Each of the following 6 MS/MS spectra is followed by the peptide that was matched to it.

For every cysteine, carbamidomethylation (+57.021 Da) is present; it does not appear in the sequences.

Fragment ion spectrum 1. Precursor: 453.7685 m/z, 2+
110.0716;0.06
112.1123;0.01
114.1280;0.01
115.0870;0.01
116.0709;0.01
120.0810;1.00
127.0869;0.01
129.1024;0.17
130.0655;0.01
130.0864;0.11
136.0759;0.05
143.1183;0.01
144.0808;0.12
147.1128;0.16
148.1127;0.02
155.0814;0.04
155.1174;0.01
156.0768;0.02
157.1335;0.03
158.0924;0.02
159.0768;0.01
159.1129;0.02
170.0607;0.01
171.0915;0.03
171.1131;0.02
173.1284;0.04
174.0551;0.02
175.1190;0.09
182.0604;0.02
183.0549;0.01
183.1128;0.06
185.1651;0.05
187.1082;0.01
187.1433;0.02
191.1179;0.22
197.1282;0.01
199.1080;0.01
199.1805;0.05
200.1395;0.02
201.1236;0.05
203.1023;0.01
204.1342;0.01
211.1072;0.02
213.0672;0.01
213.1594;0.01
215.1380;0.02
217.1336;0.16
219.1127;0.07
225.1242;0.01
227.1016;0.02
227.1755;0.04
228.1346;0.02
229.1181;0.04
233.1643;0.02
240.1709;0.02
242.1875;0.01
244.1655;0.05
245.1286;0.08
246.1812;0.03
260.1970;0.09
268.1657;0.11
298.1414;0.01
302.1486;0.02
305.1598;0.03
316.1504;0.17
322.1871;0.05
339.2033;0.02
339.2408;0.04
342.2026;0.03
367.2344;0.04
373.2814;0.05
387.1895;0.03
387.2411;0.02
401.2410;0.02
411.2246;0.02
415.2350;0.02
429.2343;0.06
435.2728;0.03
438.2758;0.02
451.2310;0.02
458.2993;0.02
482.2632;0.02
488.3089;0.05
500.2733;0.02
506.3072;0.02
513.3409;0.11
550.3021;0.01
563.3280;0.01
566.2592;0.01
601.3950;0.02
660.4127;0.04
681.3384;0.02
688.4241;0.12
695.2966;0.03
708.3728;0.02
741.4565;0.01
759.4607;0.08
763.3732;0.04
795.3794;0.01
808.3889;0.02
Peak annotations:
  147.1128 y1 +K
  260.1970 y2 +L
  373.2814 y3 +L
  488.3089 y4 +D
  601.3950 y5 +I
  688.4241 y6 +S
  759.4607 y7 +A
  219.1127 b2 +FA
  129.1024 y1-H2O
  130.0864 y1-NH3
  242.1875 y2-H2O
  741.4565 y7-H2O
  191.1179 a2
  159.0768 internal AS
  173.1284 internal SI-CO
  183.1128 internal SI-H2O
  199.1805 internal LL-CO
  201.1236 internal SI
  227.1755 internal LL
  229.1181 internal ID
  298.1414 internal SID-H2O
  316.1504 internal SID
  342.2026 internal IDL
  387.1895 internal ASID
  429.2343 internal SIDL
  120.0810 imm(F)
Proposed sequence: FASIDLLK
Certainty: 99%
Elemental formula: C43H71N9O12 | Share of listed intensity explained: 56% | Protein match: Alpha-ketoglutarate-dependent dioxygenase alkB homolog 4 isoform X1 (LOC118266777, A0A9R0D0S6) | Location: 139-146 | Order not shown by the fragments: none

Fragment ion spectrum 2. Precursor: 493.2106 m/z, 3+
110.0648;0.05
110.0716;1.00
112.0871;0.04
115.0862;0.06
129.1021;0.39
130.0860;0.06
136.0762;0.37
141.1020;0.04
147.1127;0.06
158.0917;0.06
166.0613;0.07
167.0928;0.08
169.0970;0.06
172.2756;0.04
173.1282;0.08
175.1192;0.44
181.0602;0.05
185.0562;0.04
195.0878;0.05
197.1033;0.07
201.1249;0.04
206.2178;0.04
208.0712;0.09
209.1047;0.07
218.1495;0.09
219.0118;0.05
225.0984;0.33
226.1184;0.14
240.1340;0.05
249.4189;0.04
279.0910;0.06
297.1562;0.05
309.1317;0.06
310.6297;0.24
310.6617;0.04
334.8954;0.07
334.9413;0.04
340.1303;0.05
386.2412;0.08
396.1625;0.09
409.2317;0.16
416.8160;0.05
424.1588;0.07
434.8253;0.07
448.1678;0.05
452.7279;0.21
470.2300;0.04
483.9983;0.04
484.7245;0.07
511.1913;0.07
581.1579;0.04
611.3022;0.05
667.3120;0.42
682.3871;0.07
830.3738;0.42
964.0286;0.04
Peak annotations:
  175.1192 y1 +R
  667.3120 y7
  830.3738 y8 +Y
  225.0984 b2 +SH
  340.1303 b3 +D
  511.1913 b6 +GGG
  158.0917 y1-NH3
  197.1033 a2
  167.0928 internal GH-CO
  195.0878 internal GH
  309.1317 internal GGGH
  110.0716 imm(H)
  112.0871 imm(R-NH3)
  136.0762 imm(Y)
Proposed sequence: SHDGGGHYGGSYGAR
Certainty: 90%
Elemental formula: C61H84N22O22 | Share of listed intensity explained: 51% | Order not shown by the fragments: S1-H2, G9-A14

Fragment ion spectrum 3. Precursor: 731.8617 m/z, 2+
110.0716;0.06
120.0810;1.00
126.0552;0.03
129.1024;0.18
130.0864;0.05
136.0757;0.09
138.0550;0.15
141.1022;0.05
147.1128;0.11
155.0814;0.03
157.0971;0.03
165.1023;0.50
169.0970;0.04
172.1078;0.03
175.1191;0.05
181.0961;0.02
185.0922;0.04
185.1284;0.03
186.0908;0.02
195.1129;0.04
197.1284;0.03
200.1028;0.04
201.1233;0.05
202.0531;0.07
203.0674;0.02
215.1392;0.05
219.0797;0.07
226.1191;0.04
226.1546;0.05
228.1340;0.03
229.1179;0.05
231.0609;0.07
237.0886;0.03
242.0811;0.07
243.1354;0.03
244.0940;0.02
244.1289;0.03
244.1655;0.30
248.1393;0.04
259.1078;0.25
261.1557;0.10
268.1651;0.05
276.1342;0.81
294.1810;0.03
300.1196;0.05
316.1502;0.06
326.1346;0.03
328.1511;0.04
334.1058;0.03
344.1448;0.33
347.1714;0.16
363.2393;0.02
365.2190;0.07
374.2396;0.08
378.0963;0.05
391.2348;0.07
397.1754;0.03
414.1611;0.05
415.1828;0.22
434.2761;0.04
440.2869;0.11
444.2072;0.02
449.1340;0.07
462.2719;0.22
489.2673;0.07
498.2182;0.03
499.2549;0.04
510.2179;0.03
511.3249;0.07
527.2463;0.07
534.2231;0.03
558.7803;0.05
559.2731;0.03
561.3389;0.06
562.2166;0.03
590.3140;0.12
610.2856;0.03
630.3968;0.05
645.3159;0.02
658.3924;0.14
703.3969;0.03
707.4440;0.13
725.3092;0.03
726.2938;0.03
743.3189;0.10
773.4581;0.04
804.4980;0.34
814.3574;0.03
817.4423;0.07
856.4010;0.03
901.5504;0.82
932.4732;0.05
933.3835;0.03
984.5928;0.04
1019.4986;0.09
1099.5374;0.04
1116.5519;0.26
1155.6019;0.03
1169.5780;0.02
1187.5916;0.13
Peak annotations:
  147.1128 y1 +K
  261.1557 y2 +N
  374.2396 y3 +L
  489.2673 y4 +D
  590.3140 y5 +T
  703.3969 y6 +L
  817.4423 y7 +N
  932.4732 y8 +D
  1019.4986 y9 +S
  1116.5519 y10 +P
  558.7803 y10²⁺
  1187.5916 y11 +A
  276.1342 b2 +FQ
  347.1714 b3 +A
  129.1024 y1-H2O
  130.0864 y1-NH3
  244.1289 y2-NH3
  1169.5780 y11-H2O
  259.1078 b2-NH3
  248.1393 a2
  300.1196 internal PSD
  414.1611 internal PSDN
  444.2072 internal DNLT
  527.2463 internal PSDNL
  120.0810 imm(F)
Proposed sequence: FQAPSDNLTDLNK
Certainty: 99%
Elemental formula: C63H99N17O23 | Share of listed intensity explained: 40% | Order not shown by the fragments: F1-Q2

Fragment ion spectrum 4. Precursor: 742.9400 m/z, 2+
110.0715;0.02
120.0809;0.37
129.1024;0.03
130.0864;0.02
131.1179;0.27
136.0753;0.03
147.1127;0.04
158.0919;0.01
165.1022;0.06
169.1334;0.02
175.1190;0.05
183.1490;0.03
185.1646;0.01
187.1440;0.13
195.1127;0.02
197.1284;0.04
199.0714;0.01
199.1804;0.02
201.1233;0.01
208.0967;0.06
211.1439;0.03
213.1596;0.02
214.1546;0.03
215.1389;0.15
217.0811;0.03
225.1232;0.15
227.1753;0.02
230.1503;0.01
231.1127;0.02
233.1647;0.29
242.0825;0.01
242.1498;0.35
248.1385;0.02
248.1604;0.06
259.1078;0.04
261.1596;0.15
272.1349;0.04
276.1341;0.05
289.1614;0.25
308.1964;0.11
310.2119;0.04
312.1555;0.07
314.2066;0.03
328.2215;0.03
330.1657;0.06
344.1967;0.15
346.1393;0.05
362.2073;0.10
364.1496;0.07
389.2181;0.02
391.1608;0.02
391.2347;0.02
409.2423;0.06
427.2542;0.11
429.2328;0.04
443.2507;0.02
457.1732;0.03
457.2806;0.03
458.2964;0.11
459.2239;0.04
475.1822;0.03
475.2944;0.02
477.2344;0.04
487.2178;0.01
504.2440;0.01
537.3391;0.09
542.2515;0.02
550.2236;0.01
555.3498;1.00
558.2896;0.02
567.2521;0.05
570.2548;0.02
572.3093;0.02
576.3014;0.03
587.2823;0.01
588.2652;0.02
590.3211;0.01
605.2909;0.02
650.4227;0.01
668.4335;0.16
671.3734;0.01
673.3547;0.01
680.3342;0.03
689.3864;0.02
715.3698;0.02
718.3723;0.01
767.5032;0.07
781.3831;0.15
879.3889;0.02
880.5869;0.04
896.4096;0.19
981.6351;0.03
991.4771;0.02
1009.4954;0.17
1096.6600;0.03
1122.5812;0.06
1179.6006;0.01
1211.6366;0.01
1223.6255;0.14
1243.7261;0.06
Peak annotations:
  147.1127 y1 +K
  248.1604 y2 +T
  458.2964 y4 +PI
  555.3498 y5 +P
  668.4335 y6 +L
  767.5032 y7 +V
  880.5869 y8 +L
  981.6351 y9 +T
  1096.6600 y10 +D
  1243.7261 y11 +F
  242.1498 b2 +LQ
  389.2181 b3 +F
  504.2440 b4 +D
  605.2909 b5 +T
  718.3723 b6 +L
  129.1024 y1-H2O
  130.0864 y1-NH3
  230.1503 y2-H2O
  537.3391 y5-H2O
  650.4227 y6-H2O
  225.1232 b2-NH3
  487.2178 b4-NH3
  587.2823 b5-H2O
  588.2652 b5-NH3
  214.1546 a2
  308.1964 internal LPP
  310.2119 internal VLP
  312.1555 internal DTL-H2O
  314.2066 internal TLV
  330.1657 internal DTL
  346.1393 internal FDT-H2O
  364.1496 internal FDT
  391.1608 internal QFD
  409.2423 internal PPIT
  429.2328 internal DTLV
  477.2344 internal FDTL
  120.0809 imm(F)
Proposed sequence: LQFDTLVLPPITK
Certainty: 99%
Elemental formula: C71H117N15O19 | Share of listed intensity explained: 49% | Order not shown by the fragments: L1-Q2, P10-I11

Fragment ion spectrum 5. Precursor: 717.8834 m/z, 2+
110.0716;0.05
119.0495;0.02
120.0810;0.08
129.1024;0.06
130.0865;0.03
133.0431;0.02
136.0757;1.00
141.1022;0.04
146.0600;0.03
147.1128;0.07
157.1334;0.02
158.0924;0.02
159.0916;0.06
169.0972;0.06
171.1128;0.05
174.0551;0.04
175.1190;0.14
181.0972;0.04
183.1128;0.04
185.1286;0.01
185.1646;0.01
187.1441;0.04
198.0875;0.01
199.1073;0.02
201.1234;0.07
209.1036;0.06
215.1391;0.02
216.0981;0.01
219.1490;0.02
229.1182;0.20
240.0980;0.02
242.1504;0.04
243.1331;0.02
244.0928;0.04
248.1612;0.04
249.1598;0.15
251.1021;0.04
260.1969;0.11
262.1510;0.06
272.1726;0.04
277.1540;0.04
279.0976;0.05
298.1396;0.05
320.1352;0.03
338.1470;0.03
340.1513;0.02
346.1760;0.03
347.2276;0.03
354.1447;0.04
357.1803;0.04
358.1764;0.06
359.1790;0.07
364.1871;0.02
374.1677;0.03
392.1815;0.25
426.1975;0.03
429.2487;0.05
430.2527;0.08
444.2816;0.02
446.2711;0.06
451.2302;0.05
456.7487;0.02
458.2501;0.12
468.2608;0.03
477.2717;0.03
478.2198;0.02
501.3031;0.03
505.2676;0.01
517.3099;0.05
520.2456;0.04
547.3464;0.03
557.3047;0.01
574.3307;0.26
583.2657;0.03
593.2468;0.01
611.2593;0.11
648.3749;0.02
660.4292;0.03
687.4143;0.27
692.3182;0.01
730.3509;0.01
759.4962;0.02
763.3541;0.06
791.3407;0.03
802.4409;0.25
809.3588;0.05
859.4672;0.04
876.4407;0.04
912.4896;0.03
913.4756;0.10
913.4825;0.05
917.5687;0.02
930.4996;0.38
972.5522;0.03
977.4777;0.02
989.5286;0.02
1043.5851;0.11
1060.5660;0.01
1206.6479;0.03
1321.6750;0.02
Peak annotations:
  175.1190 y1 +R
  446.2711 y4 +SAI
  517.3099 y5 +A
  574.3307 y6 +G
  687.4143 y7 +L
  802.4409 y8 +D
  930.4996 y9 +Q
  1043.5851 y10 +I
  1206.6479 y11 +Y
  1321.6750 y12 +D
  229.1182 b2 +LD
  392.1815 b3 +Y
  505.2676 b4 +I
  158.0924 y1-NH3
  429.2487 y4-NH3
  557.3047 y6-NH3
  912.4896 y9-H2O
  913.4756 y9-NH3
  456.7487 y9-H2O²⁺
  374.1677 b3-H2O
  201.1234 a2
  364.1871 a3
  477.2717 a4
  157.1334 internal AI-CO
  171.1128 internal LG
  185.1286 internal AI
  198.0875 internal GAS-H2O
  216.0981 internal GAS
  242.1504 internal IQ
  244.0928 internal QD
  249.1598 internal YI-CO
  251.1021 internal DY-CO
  277.1540 internal YI
  279.0976 internal DY
  136.0757 imm(Y)
Proposed sequence: LDYIQDLGASAIR
Certainty: 99%
Elemental formula: C63H103N17O21 | Share of listed intensity explained: 60% | Order not shown by the fragments: S10-I12

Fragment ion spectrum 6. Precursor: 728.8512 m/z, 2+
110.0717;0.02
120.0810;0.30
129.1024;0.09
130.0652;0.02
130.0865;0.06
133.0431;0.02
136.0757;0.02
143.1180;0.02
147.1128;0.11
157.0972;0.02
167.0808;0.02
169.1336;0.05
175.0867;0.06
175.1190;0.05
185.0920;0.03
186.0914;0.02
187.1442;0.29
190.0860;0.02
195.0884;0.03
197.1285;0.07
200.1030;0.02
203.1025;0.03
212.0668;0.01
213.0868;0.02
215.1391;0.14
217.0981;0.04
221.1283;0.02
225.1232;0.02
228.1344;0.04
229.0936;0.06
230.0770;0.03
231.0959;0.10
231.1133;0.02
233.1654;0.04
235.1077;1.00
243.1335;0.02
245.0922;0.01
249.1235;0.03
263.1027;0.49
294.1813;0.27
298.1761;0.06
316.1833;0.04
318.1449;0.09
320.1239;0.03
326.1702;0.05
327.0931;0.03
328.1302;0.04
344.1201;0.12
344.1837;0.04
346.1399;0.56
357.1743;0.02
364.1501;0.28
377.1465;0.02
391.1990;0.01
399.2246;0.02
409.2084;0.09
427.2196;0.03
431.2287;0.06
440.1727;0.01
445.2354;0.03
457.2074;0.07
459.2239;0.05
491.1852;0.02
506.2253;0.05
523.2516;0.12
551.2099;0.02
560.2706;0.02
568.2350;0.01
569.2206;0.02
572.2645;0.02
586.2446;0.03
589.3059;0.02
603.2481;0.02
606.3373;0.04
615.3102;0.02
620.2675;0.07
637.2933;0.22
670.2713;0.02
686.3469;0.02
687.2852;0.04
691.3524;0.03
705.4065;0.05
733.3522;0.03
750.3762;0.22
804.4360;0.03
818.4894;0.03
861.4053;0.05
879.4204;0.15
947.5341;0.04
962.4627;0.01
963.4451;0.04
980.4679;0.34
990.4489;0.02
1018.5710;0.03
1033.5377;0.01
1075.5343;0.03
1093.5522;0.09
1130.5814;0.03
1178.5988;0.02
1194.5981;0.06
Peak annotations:
  147.1128 y1 +K
  294.1813 y2 +F
  409.2084 y3 +D
  523.2516 y4 +N
  637.2933 y5 +N
  750.3762 y6 +I
  879.4204 y7 +E
  980.4679 y8 +T
  1093.5522 y9 +L
  1194.5981 y10 +T
  263.1027 b2 +DF
  364.1501 b3 +T
  129.1024 y1-H2O
  130.0865 y1-NH3
  391.1990 y3-H2O
  506.2253 y4-NH3
  620.2675 y5-NH3
  733.3522 y6-NH3
  861.4053 y7-H2O
  962.4627 y8-H2O
  963.4451 y8-NH3
  1075.5343 y9-H2O
  245.0922 b2-H2O
  346.1399 b3-H2O
  459.2239 b4-H2O
  560.2706 b5-H2O
  235.1077 a2
  187.1442 internal TL-CO
  197.1285 internal TL-H2O
  203.1025 internal TE-CO
  213.0868 internal TE-H2O
  215.1391 internal TL
  221.1283 internal FT-CO
  225.1232 internal EI-H2O
  228.1344 internal IN
  229.0936 internal NN
  230.0770 internal ND
  231.0959 internal TE
  231.1133 internal FT-H2O
  243.1335 internal EI
  249.1235 internal FT
  326.1702 internal LTE-H2O
  344.1201 internal NND
  344.1837 internal LTE
  357.1743 internal EIN
  377.1465 internal NDF
  457.2074 internal INND
  491.1852 internal NNDF
  120.0810 imm(F)
Proposed sequence: DFTLTEINNDFK
Certainty: 99%
Elemental formula: C65H97N15O23 | Share of listed intensity explained: 80% | Protein match: Nucleolar protein 14 homolog (LOC118270217, A0A9R0D6I3) | Location: 791-802 | Order not shown by the fragments: D1-F2

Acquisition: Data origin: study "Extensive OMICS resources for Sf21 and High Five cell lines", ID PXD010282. The study covers Spodoptera frugiperda and Trichoplusia ni. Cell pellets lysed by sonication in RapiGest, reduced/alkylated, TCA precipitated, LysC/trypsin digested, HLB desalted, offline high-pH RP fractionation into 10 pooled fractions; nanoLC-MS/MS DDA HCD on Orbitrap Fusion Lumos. The proteins were cleaved with trypsin. Fragment m/z values are singly charged equivalents where a charge could be assigned, and as recorded otherwise.